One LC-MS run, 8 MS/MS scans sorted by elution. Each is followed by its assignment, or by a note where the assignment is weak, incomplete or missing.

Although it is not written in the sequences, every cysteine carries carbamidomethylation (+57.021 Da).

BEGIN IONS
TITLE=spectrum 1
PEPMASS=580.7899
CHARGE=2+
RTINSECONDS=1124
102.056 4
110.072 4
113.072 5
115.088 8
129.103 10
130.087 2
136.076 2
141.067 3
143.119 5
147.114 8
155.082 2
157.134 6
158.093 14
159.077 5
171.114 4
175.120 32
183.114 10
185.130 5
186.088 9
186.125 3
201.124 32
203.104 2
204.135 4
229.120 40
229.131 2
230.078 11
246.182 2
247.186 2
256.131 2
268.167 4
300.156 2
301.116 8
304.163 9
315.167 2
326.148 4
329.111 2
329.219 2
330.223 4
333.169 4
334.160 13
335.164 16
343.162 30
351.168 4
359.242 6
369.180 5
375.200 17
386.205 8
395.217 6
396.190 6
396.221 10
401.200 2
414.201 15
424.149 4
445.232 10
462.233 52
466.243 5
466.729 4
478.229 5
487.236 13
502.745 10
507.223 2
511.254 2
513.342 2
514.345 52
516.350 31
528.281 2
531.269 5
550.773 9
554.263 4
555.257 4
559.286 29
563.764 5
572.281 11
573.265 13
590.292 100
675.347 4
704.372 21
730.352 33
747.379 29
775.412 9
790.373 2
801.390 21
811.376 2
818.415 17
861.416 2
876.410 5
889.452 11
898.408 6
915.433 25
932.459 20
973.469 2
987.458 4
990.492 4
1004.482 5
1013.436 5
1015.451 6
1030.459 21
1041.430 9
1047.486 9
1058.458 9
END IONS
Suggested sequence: LDNAR(cit)QSAER, probability 0.99
Modified residues: citrullination on R5; Protein: Prelamin-A/C (LMNA, P02545); Position in protein: 271-280; Order taken from the database: none
What each peak is:
ion	m/z
imm E	102.056
internal SA-H2O	141.067
y1-NH3	158.093
internal SA	159.077
y1	175.120
internal NA	186.088
a2	201.124
b2	229.120
internal AR(cit)	229.131
internal DN	230.078
internal DNA	301.116
y2	304.163
a3	315.167
b3	343.162
y3	375.200
a4	386.205
b4-H2O	396.190
y7-NH3²⁺	401.200
b4	414.201
y4	462.233
y8²⁺	466.729
b5-NH3	554.263
precursor-NH3²⁺	572.281
y5-NH3	573.265
y5	590.292
y6-NH3	730.352
y6	747.379
y7-NH3	801.390
y7	818.415
y8-NH3	915.433
y8	932.459
y9-NH3	1030.459
y9	1047.486

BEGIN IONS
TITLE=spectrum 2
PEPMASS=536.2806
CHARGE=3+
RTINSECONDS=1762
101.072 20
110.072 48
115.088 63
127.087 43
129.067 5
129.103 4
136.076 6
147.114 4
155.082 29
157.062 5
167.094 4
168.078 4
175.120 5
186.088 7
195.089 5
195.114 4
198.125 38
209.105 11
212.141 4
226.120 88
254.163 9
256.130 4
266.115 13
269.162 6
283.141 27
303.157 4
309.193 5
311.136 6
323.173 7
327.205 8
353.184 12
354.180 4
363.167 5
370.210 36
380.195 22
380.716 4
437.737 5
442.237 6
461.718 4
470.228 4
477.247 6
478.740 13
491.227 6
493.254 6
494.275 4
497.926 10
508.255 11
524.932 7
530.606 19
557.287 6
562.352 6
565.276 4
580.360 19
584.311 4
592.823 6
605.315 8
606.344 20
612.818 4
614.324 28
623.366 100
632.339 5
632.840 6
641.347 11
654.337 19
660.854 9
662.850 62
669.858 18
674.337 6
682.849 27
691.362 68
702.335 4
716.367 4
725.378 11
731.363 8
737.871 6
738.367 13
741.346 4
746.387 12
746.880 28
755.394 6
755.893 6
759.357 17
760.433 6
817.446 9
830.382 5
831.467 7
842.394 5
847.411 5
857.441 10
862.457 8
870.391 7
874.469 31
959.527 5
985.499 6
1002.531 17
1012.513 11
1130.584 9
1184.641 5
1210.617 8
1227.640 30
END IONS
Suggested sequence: PQGPPQQGGHPR(cit)PPR, probability 0.70; PQGPPQQGGHPRPPR(cit), probability 0.25
The site of the modification is ambiguous.
Protein: Salivary acidic proline-rich phosphoprotein 1/2 (PRH1, P02810); Position in protein: 108-122
What each peak is, assuming the first:
ion	m/z
imm Q	101.072
imm H	110.072
internal GP-CO	127.087
internal GP	155.082
internal GH-CO	167.094
y1	175.120
internal QG	186.088
internal GH	195.089
internal PP	195.114
a2	198.125
b2	226.120
y2-H2O	254.163
b3-NH3	266.115
b3	283.141
internal PPQ	323.173
internal PQQ	354.180
b4-NH3	363.167
b4	380.195
y6²⁺	380.716
y8²⁺	437.737
y12³⁺	442.237
b5	477.247
y9-NH3²⁺	493.254
internal PPQQG	508.255
precursor-NH3³⁺	530.606
y10-NH3²⁺	557.287
internal PPQQGG	565.276
y5-NH3	606.344
y11²⁺	614.324
y5	623.366
y12-NH3²⁺	654.337
y12²⁺	662.850
y13-NH3²⁺	682.849
y13²⁺	691.362
y14-NH3²⁺	746.880
y14²⁺	755.394
y14²⁺+i	755.893
y7	817.446
b9-NH3	830.382
b9	847.411
y8-NH3	857.441
y8	874.469
y9-NH3	985.499
y9	1002.531
y10	1130.584
y11-NH3	1210.617
y11	1227.640

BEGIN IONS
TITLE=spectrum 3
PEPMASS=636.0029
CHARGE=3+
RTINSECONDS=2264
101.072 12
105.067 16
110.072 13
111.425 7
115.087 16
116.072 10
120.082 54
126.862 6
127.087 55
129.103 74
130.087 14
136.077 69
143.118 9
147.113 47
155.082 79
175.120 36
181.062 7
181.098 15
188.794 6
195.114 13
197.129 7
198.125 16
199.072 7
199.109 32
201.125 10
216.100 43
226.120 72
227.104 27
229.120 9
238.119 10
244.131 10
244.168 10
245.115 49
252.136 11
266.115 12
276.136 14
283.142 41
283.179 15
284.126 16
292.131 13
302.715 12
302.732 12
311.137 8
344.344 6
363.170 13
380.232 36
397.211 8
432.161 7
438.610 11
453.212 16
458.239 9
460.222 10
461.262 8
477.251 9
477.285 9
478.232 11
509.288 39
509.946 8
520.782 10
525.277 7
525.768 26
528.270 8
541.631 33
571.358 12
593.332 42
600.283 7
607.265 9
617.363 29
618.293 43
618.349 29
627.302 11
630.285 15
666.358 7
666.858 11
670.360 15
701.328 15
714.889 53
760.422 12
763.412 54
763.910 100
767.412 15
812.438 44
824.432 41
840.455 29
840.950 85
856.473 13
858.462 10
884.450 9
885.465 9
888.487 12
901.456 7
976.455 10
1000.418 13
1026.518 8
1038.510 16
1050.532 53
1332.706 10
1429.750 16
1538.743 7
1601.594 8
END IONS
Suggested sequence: PQGPPPPGKPQ(deam)GPPPQGGSK, probability 0.99
Modified residues: deamidation on Q11; Protein: Basic salivary proline-rich protein 2 (PRB2, P02812); Order taken from the database: P1-Q2, P7-K9, P10-Q11, P14-S19
What each peak is:
ion	m/z
imm Q	101.072
y1-H2O	129.103
y1-NH3	130.087
y1	147.113
a2	198.125
b2	226.120
internal GPP	252.136
b3-NH3	266.115
b3	283.142
internal PGK	283.179
internal PQ(deam)G	284.126
b4-NH3	363.170
internal PPGK	380.232
y5-H2O	458.239
b5-NH3	460.222
b5	477.251
internal PPPGK	477.285
internal PQ(deam)GPP	478.232
y11²⁺	525.768
y14²⁺	666.858
y7	670.360
y16²⁺	763.910
y8	767.412
y17²⁺	812.438
y9	824.432
y18²⁺	840.950
b9	856.473
y11	1050.532
y14	1332.706
y15	1429.750

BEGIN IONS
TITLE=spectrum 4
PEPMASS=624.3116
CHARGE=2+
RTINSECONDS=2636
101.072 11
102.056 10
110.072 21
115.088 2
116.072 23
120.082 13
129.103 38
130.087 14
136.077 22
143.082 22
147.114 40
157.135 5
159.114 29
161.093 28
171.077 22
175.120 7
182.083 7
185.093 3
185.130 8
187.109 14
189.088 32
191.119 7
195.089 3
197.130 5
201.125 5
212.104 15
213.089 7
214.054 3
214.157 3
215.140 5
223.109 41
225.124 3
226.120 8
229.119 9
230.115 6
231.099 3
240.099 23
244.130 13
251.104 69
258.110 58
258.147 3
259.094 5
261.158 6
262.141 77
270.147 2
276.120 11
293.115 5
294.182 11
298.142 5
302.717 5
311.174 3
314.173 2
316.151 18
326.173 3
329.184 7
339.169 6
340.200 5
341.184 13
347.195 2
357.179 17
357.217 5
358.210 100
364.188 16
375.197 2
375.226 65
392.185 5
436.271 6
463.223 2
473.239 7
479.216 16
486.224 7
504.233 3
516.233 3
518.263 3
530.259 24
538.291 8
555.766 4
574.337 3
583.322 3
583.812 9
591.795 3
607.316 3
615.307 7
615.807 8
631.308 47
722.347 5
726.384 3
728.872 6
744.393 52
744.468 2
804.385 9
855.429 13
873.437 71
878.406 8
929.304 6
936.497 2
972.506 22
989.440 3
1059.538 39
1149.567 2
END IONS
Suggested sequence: STSVELTGDPNK, probability 0.99
Modified residues: none; Order taken from the database: S1-T2
What each peak is:
ion	m/z
imm E	102.056
y1-H2O	129.103
y1-NH3	130.087
y1	147.114
internal SV-CO	159.114
a2	161.093
b2-H2O	171.077
internal DP-CO	185.093
internal SV	187.109
b2	189.088
internal LT-H2O	197.130
internal VE-CO	201.125
internal PN	212.104
internal DP	213.089
internal LT	215.140
internal VE	229.119
y2-NH3	244.130
b3-H2O	258.110
y2	261.158
b3	276.120
internal SVE-H2O	298.142
internal SVE	316.151
y3-H2O	340.200
y3-NH3	341.184
b4-H2O	357.179
y3	358.210
y7-NH3²⁺	364.188
y4	473.239
b5-H2O	486.224
b5	504.233
y5	530.259
precursor-H2O²⁺	615.307
precursor-H2O²⁺+i	615.807
y6	631.308
y7-H2O	726.384
y7	744.393
y8-H2O	855.429
y8	873.437
y9	972.506
y10	1059.538

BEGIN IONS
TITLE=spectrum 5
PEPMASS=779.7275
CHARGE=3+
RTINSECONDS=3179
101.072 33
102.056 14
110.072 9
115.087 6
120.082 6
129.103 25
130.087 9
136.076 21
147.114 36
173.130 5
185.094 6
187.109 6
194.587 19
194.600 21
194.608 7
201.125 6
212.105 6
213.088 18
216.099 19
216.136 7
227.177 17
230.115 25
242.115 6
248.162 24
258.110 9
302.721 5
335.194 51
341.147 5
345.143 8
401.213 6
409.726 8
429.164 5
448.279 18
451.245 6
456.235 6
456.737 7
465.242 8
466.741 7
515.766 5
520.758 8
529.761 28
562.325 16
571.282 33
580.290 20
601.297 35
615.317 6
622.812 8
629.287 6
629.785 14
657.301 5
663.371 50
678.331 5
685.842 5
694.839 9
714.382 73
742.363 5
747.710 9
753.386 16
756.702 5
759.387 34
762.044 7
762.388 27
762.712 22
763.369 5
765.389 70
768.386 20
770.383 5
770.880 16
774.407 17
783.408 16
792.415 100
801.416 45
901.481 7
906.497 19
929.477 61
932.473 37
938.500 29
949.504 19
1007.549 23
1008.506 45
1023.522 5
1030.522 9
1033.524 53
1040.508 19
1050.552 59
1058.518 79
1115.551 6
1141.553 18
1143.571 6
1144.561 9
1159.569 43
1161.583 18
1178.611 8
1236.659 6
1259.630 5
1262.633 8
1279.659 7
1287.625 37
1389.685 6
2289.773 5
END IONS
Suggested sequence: VSREELSQETQTR(cit)ETNLSTK, probability 0.99
Modified residues: citrullination on R13; Protein: Envoplakin (EVPL, Q92817); Position in protein: 1666-1685; Order taken from the database: V1-S2, R3-E5
What each peak is:
ion	m/z
imm Q	101.072
imm E	102.056
y1-H2O	129.103
y1-NH3	130.087
y1	147.114
internal LS-CO	173.130
b2	187.109
internal LS	201.125
internal TQ-H2O	212.105
internal SQ	216.099
internal TQ	230.115
y2	248.162
internal QE	258.110
y3	335.194
internal SQE	345.143
b7²⁺	401.213
y4	448.279
b8-H2O²⁺	456.235
b8²⁺	465.242
y8-NH3²⁺	466.741
b9-H2O²⁺	520.758
b9²⁺	529.761
y5	562.325
b10-H2O²⁺	571.282
b10²⁺	580.290
b5	601.297
y6	663.371
b12-H2O²⁺	685.842
b12²⁺	694.839
b6	714.382
y7-H2O	774.407
b7-H2O	783.408
y7	792.415
b7	801.416
a8	901.481
b8	929.477
y8-NH3	932.473
y8	949.504
a9	1030.522
y9-NH3	1033.524
b9-H2O	1040.508
y9	1050.552
b9	1058.518
b10-H2O	1141.553
b10	1159.569
y10-NH3	1161.583
y10	1178.611
a11	1259.630
y11-NH3	1262.633
y11	1279.659
b11	1287.625

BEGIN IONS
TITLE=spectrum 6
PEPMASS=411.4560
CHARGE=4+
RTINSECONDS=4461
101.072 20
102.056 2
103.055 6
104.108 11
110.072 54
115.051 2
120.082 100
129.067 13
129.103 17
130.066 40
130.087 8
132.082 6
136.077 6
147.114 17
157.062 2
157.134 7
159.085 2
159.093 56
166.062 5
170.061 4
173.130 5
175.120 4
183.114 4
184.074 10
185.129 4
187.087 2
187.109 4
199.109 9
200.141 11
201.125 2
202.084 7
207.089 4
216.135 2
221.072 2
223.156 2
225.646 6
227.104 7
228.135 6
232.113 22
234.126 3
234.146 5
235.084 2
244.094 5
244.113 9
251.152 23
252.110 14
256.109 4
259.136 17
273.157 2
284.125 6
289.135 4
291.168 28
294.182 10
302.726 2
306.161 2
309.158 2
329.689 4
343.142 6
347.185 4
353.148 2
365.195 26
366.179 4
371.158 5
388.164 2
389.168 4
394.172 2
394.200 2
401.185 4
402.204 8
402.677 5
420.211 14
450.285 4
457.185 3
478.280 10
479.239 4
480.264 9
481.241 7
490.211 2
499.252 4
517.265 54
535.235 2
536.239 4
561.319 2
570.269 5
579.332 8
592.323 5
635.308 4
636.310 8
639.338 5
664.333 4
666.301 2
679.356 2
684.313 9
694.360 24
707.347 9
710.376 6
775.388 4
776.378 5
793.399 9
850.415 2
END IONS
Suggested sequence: LHNLNSNWFPEGSK, probability 0.99
Modified residues: none; Order taken from the database: L1-H2
What each peak is:
ion	m/z
imm E	102.056
imm H	110.072
imm F	120.082
y1-H2O	129.103
y1-NH3	130.087
y1	147.114
imm W	159.093
internal NS-H2O	184.074
internal PE-CO	199.109
internal NL-CO	200.141
internal NS	202.084
y2-H2O	216.135
a2	223.156
internal PE	227.104
internal NL	228.135
y2	234.146
b2	251.152
internal HN	252.110
y5²⁺	259.136
y3-H2O	273.157
internal PEG	284.125
y3	291.168
b3-H2O	347.185
b3	365.195
internal PEGS	371.158
internal SNW	388.164
y4-H2O	402.204
y4	420.211
a4	450.285
b4	478.280
internal HNLN	479.239
b8-H2O²⁺	481.241
y5-H2O	499.252
y5	517.265
internal SNWF	535.235
b5	592.323
y6	664.333
b6	679.356
b7-H2O	775.388
b7-NH3	776.378
b7	793.399
y7	850.415

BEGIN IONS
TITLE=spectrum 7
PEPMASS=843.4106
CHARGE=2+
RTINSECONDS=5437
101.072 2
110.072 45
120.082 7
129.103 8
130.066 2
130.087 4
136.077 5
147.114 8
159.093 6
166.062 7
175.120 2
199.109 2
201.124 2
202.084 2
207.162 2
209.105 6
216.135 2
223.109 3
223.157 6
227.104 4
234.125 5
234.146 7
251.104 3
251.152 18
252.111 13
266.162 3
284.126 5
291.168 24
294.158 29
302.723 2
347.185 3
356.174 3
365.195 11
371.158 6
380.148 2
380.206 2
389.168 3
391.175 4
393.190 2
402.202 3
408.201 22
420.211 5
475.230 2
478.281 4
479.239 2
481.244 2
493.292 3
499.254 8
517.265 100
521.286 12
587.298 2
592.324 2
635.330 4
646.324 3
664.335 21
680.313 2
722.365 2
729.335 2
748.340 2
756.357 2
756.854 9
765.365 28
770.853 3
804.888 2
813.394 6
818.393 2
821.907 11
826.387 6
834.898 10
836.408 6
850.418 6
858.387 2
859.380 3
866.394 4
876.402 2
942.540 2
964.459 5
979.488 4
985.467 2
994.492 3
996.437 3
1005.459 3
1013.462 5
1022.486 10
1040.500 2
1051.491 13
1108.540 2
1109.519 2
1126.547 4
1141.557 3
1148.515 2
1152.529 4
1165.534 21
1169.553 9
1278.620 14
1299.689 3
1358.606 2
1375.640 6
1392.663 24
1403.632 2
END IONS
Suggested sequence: (carb)-LHNLNSNWFPEGSK, probability 0.99
Modified residues: carbamylation on the N-terminus; Order taken from the database: none
What each peak is:
ion	m/z
imm H	110.072
imm F	120.082
a1	129.103
y1-NH3	130.087
y1	147.114
imm W	159.093
internal PE-CO	199.109
internal NS	202.084
y2-H2O	216.135
internal PE	227.104
y2	234.146
internal HN	252.111
a2	266.162
internal PEG	284.126
y3	291.168
b2	294.158
internal HNL	365.195
internal PEGS	371.158
a3	380.206
b3-NH3	391.175
y4-H2O	402.202
b3	408.201
y4	420.211
internal HNLN	479.239
a4	493.292
y5-H2O	499.254
y5	517.265
b4	521.286
b5	635.330
y6-H2O	646.324
y6	664.335
b6	722.365
y13-H2O²⁺	756.357
y13-NH3²⁺	756.854
y13²⁺	765.365
b7-H2O	818.393
precursor-NH3²⁺	834.898
b7	836.408
y7	850.418
y8	964.459
a8	994.492
b8-NH3	1005.459
b8	1022.486
y9	1051.491
a9	1141.557
y10-NH3	1148.515
b9-NH3	1152.529
y10	1165.534
b9	1169.553
y11	1278.620
y12-NH3	1375.640
y12	1392.663

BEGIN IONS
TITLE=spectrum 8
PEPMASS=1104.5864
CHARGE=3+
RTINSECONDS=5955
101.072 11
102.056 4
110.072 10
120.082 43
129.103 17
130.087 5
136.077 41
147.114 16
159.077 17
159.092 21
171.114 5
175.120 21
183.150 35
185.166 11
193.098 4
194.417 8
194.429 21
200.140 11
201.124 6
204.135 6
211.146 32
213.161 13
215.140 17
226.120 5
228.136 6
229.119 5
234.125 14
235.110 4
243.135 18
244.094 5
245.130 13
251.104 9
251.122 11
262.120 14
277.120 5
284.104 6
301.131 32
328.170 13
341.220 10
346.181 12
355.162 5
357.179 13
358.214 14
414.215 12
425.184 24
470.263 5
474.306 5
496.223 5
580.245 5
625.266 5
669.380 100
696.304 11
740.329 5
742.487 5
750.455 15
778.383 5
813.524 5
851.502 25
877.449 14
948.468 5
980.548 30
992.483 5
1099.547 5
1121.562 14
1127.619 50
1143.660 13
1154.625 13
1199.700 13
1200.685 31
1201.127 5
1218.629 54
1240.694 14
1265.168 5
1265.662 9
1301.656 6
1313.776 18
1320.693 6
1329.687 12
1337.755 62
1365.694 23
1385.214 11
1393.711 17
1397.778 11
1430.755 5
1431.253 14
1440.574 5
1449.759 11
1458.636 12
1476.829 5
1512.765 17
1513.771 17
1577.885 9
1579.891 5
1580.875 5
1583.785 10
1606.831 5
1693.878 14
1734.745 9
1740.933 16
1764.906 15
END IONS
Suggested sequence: WNLLQQQTTTTSSKN(deam)LEPLFETYLSVLR, probability 0.85; WNLLQQQ(deam)TTTTSSKNLEPLFETYLSVLR, probability 0.05
The site of the modification is ambiguous.
Modified residues: deamidation on N15; Protein: Keratin, type II cytoskeletal 4 (KRT4, P19013); Position in protein: 169-196; Order taken from the database: W1-N2, L4-Q6, T8-N15, L16-E17, Y23-L24, S25-V26
What each peak is, assuming the first:
ion	m/z
imm Q	101.072
imm E	102.056
imm F	120.082
imm Y	136.077
imm W	159.092
y1	175.120
b2-NH3	284.104
b2	301.131
internal NLL	341.220
internal PLF	358.214
b3	414.215
y4	474.306
y11²⁺	669.380
y6	750.455
y7	851.502
y8	980.548
y9	1127.619
y21²⁺	1201.127
y10	1240.694
y22²⁺	1265.168
y22²⁺+i	1265.662
y23-NH3²⁺	1320.693
y11	1337.755
y25²⁺	1449.759
b26²⁺	1512.765
y13	1579.891

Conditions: Sample: Homo sapiens. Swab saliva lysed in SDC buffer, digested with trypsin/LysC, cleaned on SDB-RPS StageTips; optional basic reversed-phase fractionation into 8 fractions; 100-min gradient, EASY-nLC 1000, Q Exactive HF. Conditions of this sample: material: saliva; clinical group: healthy. Protease for the digest: trypsin. Fragmentation: HCD.